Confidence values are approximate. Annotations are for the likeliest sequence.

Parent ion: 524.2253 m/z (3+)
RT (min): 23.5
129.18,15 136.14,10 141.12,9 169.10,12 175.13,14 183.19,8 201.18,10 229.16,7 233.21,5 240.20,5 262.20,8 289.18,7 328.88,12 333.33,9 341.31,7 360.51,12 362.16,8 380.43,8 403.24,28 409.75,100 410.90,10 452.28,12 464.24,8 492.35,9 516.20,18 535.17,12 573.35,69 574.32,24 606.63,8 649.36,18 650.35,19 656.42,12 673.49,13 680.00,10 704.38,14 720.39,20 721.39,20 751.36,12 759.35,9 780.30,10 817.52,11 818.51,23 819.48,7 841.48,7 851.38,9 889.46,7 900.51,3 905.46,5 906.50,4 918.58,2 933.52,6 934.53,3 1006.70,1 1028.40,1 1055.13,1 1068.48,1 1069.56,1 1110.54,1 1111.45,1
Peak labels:
y1 175.13
y2 289.18
b7^2+ 362.16
y3 403.24
b4 464.24
y4 516.20
b5 535.17
y5 573.35
y5 isotope 574.32
y6 720.39
b8 780.30
b9 851.38
y9 905.46
Match: M[Oxidation]GQMAMGGAM[Oxidation]GINNR
Estimated probability: 0.80
Alternatives: MGQM[Oxidation]AMGGAM[Oxidation]GINNR, probability 0.15
The peaks do not settle the modification site.
Organism: Homo sapiens | Observed mass: 1569.654 Da

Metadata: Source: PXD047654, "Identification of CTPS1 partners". Species: Homo sapiens. The sample was digested using trypsin. Fragment spectra were generated by HCD and measured on Orbitrap Fusion. Fragment masses are of low resolution, good to about 0.5 m/z.